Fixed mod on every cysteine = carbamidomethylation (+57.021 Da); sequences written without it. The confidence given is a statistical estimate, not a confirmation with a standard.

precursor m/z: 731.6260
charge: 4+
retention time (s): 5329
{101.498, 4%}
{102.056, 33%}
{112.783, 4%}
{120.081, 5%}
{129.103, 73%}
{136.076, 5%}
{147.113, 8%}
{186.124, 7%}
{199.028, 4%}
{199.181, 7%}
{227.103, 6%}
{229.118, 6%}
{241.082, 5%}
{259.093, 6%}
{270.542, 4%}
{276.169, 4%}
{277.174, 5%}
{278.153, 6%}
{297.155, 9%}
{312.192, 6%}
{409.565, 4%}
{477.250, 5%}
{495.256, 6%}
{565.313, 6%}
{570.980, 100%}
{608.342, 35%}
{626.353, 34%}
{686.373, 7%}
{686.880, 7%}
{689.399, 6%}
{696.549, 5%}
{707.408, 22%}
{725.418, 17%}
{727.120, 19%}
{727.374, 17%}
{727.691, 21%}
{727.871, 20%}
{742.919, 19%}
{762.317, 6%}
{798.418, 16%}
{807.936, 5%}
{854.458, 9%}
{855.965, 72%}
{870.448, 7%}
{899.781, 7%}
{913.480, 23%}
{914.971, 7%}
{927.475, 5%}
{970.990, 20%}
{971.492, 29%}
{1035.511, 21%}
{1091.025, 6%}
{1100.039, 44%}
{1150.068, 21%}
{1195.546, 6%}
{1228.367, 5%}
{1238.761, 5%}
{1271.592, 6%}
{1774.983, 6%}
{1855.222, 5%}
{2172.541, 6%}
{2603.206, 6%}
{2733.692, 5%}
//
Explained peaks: a1 (102.056) | imm(F) (120.081) | y1-18 (129.103) | imm(Y) (136.076) | y1 (147.113) | GK internal (186.124) | PE internal (227.103) | VE internal (229.118) | EE-18 internal (241.082) | EE internal (259.093) | FK internal (276.169) | y2 (278.153) | b3-18 (297.155) | PTI internal (312.192) | b5-18 (495.256) | y14^3 (570.980) | b6-18 (608.342) | b6 (626.353) | y11^2 (686.373) | y11^2 13C (686.880) | b7-18 (707.408) | b7 (725.418) | precursor-18^4 (727.120) | precursor-17^4 (727.374) | y12^2 (742.919) | y6 (798.418) | b8 (854.458) | y14^2 (855.965) | y22^3 (870.448) | y15^2 (913.480) | y16^2 (970.990) | y16^2 13C (971.492) | y17^2 (1035.511) | y18-18^2 (1091.025) | y18^2 (1100.039) | b11-18 (1195.546)
Top hit: EGKPTIVEEDDPELFKQAVYKQTMK
ID confidence: very strong
Formula: C130H207N31O43S
From protein: DnaJ homolog subfamily C member 8 (DNAJC8, O75937)
Taxon: Homo sapiens

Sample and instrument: Organism: Homo sapiens. Experimental condition: strain: K562; material: cytoplasmic fraction; extract: total protein; method: nanoLC-MS/MS Q Exactive Plus, data-dependent. Proteolysis was carried out with trypsin. Fragment ions were generated by HCD.